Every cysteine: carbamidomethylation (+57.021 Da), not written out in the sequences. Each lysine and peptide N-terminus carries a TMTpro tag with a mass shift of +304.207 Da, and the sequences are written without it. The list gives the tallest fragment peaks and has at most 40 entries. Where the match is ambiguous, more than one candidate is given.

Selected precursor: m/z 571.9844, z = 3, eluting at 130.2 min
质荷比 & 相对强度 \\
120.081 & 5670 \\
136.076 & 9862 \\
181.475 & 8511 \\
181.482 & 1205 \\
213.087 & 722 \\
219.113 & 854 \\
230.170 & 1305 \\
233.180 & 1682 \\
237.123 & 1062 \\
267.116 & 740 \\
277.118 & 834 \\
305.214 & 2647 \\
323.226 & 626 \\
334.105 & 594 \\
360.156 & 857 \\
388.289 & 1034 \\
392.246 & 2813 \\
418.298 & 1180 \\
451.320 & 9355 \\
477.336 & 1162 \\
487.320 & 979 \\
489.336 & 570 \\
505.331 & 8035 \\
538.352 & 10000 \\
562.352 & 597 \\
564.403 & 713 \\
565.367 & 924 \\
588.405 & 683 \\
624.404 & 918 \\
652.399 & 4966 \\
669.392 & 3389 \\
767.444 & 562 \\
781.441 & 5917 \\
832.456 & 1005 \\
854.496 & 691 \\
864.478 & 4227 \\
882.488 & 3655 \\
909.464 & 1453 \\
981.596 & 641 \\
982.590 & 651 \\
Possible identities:
* SIFETYMSK: high
Mass error: +0.5 ppm | Matched intensity: 74% | Bonds covered: 8 of 8 | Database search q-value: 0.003 | Stretches of unproven order: none
Peak assignments: [(120.081, "imm F"), (136.076, "imm Y"), (277.118, "internal FE"), (305.214, "cleaved tag"), (392.246, "b1"), (451.320, "y1"), (477.336, "a2"), (487.320, "b2-H2O"), (505.331, "b2"), (538.352, "y2"), (624.404, "a3"), (652.399, "b3"), (669.392, "y3"), (781.441, "b4"), (832.456, "y4"), (854.496, "a5"), (864.478, "b5-H2O"), (882.488, "b5")]

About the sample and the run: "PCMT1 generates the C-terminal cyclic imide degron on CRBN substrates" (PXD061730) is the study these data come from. Species listed for the study: Homo sapiens and Mus musculus. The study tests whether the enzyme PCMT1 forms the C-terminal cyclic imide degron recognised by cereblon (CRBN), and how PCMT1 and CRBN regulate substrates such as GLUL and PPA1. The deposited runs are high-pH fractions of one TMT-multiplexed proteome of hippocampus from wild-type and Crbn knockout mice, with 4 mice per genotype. Conditions of this sample: run type: fraction series; material: hippocampus; tmt channels: wild type and Crbn knockout mice (4 each); fraction: 4. The protease here was trypsin. Which instrument and fragmentation? Orbitrap Eclipse and HCD.